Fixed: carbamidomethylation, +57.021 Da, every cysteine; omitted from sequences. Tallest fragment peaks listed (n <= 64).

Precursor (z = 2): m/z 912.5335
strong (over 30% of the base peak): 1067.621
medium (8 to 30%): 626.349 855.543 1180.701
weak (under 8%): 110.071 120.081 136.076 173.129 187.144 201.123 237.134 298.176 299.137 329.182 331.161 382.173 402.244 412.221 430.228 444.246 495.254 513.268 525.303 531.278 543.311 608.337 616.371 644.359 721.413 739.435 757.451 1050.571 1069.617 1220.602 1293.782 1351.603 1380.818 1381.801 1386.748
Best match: ITTGASLIPDLNLIINR, probable, 90%
Modified residues: none | Elemental formula: C81H142N22O25 | Mass error: +0.4 ppm | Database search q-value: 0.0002 | Protein's organism: Drosophila melanogaster | Neutral mass: 1823.052 Da | Order not shown by the fragments: I1-A5, P9-D10, L11-I14, I15-R17
Marked peaks:
173.129,internal SL-CO
187.144,a2
201.123,internal SL
298.176,b3-H2O
329.182,internal GASL
331.161,internal TTGA
402.244,y3
444.246,b5
513.268,b6-H2O
525.303,y9-H2O++
531.278,b6
626.349,b7-H2O
644.359,b7
739.435,b8-H2O
757.451,b8
855.543,y7
1067.621,y9
1180.701,y10
1293.782,y11
1380.818,y12

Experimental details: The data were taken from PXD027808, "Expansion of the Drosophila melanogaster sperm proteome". Taxon: Drosophila melanogaster. Sample details: strain: w1118; material: sperm from seminal vesicles; time: 7 days old; medium: cornmeal medium. The proteins had been digested by trypsin. Instrument for these spectra: Q Exactive.